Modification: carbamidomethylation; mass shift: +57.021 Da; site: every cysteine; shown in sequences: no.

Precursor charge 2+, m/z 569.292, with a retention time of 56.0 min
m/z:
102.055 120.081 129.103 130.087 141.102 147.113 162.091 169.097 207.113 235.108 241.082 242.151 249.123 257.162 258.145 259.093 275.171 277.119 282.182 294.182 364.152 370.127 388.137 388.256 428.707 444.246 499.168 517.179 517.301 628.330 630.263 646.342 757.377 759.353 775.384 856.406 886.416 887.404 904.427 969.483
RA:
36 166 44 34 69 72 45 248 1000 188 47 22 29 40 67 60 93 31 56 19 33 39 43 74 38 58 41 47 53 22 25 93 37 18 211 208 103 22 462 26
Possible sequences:
  PALPADEPAEK (prob. 0.99)
PTMs: none
Calculated mass: 1136.5714 Da
Bonds covered: 5 of 10
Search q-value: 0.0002
Source protein: Proteasome subunit alpha type-1 (PSMA1, O42265)
Organism: Gallus gallus
Observed mass: 1136.569 Da
Peak assignments:
102.055 immonium E
129.103 y1-H2O
130.087 y1-NH3
141.102 a2
147.113 y1
169.097 b2
258.145 y2-H2O
282.182 b3
428.707 y8²⁺
444.246 y4
759.353 y7
856.406 y8
969.483 y9

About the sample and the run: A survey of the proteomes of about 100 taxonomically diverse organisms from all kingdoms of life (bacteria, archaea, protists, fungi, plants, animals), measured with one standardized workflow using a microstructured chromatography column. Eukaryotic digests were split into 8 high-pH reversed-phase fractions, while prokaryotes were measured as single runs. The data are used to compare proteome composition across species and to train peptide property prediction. Sample details: organism: Gallus gallus; fraction: high-pH fraction 7. enzyme=trypsin. Mass spectrometer Q Exactive, fragmentation HCD.